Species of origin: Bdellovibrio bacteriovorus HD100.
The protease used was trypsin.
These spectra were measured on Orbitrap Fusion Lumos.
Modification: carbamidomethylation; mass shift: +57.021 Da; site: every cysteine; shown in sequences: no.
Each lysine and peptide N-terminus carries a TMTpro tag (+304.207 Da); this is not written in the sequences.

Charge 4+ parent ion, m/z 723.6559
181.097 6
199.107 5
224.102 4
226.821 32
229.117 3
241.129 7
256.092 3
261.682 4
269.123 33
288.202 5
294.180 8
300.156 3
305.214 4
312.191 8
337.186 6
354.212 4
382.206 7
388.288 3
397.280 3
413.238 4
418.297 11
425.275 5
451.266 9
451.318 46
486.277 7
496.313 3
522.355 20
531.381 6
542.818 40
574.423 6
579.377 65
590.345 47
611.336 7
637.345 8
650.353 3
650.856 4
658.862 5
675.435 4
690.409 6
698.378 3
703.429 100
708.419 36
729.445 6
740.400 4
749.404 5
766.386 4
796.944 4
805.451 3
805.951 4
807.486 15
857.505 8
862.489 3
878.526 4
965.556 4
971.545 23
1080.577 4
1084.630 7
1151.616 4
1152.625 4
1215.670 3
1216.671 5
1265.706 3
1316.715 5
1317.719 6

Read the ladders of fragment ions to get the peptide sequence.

The precursor sits at m/z 723.6559 with charge 4+, so the neutral mass is 2890.594 Da.

y ions: C-terminus first, starting mass water plus a proton (19.018):
y1 451.318: +432.300 = K(+304.21)
y2 522.355: +71.037 = A
y3 579.377: +57.022 = G
y4 708.419: +129.042 = E
y5 807.486: +99.067 = V
y6 878.526: +71.040 = A
y7 965.556: +87.030 = S
y8 1080.577: +115.021 = D
y9 1151.616: +71.039 = A
Last y -> MH+ (whole peptide): 1739.99 = residues not identified by this step

b series from the N-terminal end, starting value H+ (1.007):
b1 418.297: +417.290 = L/I with the terminal +304.21
b3 590.345: +172.048 = a gap that fits D + G (order open)
b4 703.429: +113.084 = L/I
b6 857.505: +154.076 = a gap that fits G + P (order open)
b7 971.545: +114.040 = N
b8 1084.630: +113.085 = L/I
b9 1215.670: +131.040 = M
b10 1316.715: +101.045 = T

The complement of y 1151.616 lies 424.28 from b 1316.715: residues not identified by this step

So far the sequence reads L(172.048 Da)L(154.076 Da)NLMT(424.28 Da)ADSAVEGAK, with masses in place of the unread parts. Each L may be isoleucine.

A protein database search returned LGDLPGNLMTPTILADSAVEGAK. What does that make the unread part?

GD weighs 172.048, for the gap of 172.048.
PG weighs 154.074, for the gap of 154.076.
PTIL weighs 424.269, for the gap of 424.28.
The whole peptide comes to 2890.597 Da, against 2890.594 measured.

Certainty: secure, 99%
Annotation: 451.318 is y1+, 522.355 is y2+, 261.682 is y2++, 579.377 is y3+, 708.419 is y4+, 807.486 is y5+, 878.526 is y6+, 965.556 is y7+, 1080.577 is y8+, 1151.616 is y9+, 418.297 is b1+, 590.345 is b3+, 703.429 is b4+, 857.505 is b6+, 971.545 is b7+, 1084.630 is b8+, 1215.670 is b9+, 1316.715 is b10+, 690.409 is y4-H2O+, 675.435 is a4+, 181.097 is int(TP-H2O), 199.107 is int(TP), 229.117 is int(DL), 269.123 is int(PGN), 294.180 is int(PTI-H2O), 300.156 is int(TPT), 312.191 is int(PTI), 382.206 is int(LPGN), 413.238 is int(TPTI), 425.275 is int(PTIL), 496.313 is int(PTILA), 611.336 is int(PTILAD), 305.214 is cleaved tag, 1152.625 is y9+ isotope, 1317.719 is b10+ isotope